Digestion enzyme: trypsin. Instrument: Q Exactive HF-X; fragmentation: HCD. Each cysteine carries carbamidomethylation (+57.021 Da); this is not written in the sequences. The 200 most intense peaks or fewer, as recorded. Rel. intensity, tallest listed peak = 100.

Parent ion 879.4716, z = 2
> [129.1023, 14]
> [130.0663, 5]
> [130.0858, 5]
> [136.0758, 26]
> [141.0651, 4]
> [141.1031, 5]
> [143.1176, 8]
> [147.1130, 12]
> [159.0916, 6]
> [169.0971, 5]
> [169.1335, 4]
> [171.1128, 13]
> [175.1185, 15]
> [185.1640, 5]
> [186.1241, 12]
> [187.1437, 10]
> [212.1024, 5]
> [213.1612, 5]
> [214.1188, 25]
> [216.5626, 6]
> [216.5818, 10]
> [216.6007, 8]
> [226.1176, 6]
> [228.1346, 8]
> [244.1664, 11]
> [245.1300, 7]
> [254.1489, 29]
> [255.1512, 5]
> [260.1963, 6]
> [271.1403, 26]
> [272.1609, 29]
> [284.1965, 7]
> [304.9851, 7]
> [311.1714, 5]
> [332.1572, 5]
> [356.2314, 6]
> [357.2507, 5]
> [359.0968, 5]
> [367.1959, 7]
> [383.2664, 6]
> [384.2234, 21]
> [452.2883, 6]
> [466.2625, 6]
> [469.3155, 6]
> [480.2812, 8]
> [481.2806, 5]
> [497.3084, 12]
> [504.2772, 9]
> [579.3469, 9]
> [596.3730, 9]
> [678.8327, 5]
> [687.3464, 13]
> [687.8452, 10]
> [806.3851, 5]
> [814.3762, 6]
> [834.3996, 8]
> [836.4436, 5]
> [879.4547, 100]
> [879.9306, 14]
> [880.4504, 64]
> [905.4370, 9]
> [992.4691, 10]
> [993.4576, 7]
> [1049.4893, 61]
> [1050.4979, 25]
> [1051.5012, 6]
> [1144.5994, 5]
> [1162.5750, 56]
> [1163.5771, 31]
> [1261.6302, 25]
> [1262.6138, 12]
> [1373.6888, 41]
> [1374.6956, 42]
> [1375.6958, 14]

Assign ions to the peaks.
175.1185 [y1]; 504.2772 [y4]; 834.3996 [y7]; 905.4370 [y8]; 992.4691 [y9]; 1049.4893 [y10]; 1162.5750 [y11]; 1261.6302 [y12]; 1374.6956 [y13]; 214.1188 [b2]; 271.1403 [b3]; 384.2234 [b4]; 497.3084 [b5]; 596.3730 [b6]; 367.1959 [b4-NH3]; 480.2812 [b5-NH3]; 579.3469 [b6-NH3]; 186.1241 [a2]; 356.2314 [a4]; 469.3155 [a5]; 143.1176 [internal GL-CO]; 171.1128 [internal GL]; 185.1640 [internal LV-CO]; 213.1612 [internal LV]; 284.1965 [internal GLL]; 383.2664 [internal VGLL]; 481.2806 [b5-NH3+i]; 1050.4979 [y10+i]; 1051.5012 [y10+2i]; 1163.5771 [y11+i]; 1375.6958 [y13+i]

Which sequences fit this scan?
NVGLLVLGSANTDESLR - confident, 99%